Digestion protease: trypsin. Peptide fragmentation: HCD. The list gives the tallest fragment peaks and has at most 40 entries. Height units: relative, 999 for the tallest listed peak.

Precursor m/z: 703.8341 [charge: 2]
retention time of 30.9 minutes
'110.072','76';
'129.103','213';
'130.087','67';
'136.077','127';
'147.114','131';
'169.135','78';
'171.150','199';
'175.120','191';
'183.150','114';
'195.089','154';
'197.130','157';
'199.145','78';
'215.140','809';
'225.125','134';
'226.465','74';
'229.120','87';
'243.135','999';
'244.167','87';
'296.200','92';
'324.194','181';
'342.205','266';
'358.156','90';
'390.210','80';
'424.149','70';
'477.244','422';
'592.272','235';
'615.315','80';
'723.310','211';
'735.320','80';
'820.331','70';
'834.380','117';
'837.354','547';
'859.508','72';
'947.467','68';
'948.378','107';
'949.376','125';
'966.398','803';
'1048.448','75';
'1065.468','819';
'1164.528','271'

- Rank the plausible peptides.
  ELVVENMDSSQR 99%

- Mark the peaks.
  b2 = 243.135, y9 = 1065.468, a2 = 215.140, y8 = 966.398, y7 = 837.354, y4 = 477.244, y10 = 1164.528, b3 = 342.205, y5 = 592.272, y6 = 723.310, internal VV-CO = 171.150, y1 = 175.120, b3-H2O = 324.194, b2-H2O = 225.125, y8-NH3 = 949.376, internal VE = 229.120, y3 = 390.210, internal VV = 199.145, y9-NH3 = 1048.448, y7-NH3 = 820.331